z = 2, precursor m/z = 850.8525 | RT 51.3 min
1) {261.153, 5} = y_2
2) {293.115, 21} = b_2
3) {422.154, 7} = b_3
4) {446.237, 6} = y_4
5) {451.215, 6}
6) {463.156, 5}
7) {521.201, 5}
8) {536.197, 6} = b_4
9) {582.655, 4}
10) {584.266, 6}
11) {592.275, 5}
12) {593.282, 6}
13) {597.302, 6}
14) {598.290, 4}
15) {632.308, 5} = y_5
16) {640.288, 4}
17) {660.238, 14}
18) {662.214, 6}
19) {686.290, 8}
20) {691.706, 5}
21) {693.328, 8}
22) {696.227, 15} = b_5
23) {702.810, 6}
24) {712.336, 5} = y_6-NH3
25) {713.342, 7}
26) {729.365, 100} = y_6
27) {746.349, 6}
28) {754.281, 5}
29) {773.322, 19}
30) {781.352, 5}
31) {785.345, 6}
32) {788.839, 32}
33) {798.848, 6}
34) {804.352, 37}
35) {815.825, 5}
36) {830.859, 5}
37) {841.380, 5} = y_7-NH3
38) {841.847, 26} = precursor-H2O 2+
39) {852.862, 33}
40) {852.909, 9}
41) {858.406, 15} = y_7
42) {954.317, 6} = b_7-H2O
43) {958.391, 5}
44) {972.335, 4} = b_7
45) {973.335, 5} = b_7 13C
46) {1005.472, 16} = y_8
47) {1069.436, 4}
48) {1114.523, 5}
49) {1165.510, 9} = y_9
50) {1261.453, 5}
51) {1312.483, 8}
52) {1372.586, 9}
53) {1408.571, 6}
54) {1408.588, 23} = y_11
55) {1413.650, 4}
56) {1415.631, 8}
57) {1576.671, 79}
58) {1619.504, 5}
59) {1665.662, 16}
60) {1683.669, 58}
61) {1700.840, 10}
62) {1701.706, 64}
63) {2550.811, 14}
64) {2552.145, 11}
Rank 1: YEENC(+57.02)FEPWNANK
Confidence: 99%
Mods: carbamidomethylation on C5
Molecular formula: C75H101N19O25S
Precursor mass error: -1.9 ppm
Matched intensity: 32%
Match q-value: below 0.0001
Neutral mass: 1699.690 Da

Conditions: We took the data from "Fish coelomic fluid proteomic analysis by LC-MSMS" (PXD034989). Digestion protease: trypsin. The data come from timsTOF Pro.